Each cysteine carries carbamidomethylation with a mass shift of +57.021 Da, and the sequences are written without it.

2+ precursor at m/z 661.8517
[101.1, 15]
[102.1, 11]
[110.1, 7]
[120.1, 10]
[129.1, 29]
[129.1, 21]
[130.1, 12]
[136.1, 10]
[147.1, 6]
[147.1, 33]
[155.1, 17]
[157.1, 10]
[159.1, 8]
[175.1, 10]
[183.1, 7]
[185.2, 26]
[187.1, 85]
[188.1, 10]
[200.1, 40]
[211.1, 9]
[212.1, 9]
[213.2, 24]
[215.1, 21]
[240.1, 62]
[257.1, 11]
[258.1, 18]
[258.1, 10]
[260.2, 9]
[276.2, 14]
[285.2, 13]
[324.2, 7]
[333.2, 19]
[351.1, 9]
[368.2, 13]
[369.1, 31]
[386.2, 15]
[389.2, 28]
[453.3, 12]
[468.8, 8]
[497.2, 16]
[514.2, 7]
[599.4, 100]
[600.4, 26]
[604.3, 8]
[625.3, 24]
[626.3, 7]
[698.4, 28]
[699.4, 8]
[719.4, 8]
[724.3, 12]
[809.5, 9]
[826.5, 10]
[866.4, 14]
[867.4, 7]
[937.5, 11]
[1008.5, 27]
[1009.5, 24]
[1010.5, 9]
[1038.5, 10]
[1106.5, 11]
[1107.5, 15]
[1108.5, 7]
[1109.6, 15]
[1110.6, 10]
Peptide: no reliable match
Precursor neutral mass: 1321.689 Da

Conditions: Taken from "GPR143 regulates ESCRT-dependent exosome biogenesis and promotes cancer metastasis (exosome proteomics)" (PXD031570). Species of origin: Homo sapiens. Conditions of this sample: strain: MCF7; material: exosomes. For these measurements the instrument was Q Exactive. Fragment m/z values are accurate only to about 0.5.